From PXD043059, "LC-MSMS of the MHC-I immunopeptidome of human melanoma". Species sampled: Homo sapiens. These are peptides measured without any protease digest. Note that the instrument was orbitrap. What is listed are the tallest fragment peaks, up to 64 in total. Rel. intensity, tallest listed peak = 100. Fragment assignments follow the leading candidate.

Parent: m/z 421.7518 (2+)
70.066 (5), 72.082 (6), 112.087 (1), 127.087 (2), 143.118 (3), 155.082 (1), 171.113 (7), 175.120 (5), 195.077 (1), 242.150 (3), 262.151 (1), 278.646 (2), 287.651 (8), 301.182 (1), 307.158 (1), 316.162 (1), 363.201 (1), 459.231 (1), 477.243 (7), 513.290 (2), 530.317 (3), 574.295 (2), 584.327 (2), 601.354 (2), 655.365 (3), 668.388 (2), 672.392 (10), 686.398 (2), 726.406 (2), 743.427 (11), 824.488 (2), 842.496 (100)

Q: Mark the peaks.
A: 175.120 = y1 +R, 530.317 = y5, 601.354 = y6 +A, 301.182 = y6++, 672.392 = y7 +A, 743.427 = y8 +A, 171.113 = b2 +VA, 242.150 = b3 +A, 668.388 = b8, 513.290 = y5-NH3, 584.327 = y6-NH3, 655.365 = y7-NH3, 726.406 = y8-NH3, 143.118 = a2, 842.496 = precursor, 72.082 = immonium V, 112.087 = immonium R-NH3

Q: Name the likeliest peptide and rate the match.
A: VAAAGAARR - secure, 99%

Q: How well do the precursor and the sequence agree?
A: By calculation the m/z is 421.7514, which means an error of +1.0 ppm.

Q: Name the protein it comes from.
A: Tetratricopeptide repeat protein 13 (TTC13, Q8NBP0), residues 17 to 25.

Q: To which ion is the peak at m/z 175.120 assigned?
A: The signal at m/z 175.120 corresponds to y1, namely the last residue (R), charge 1+.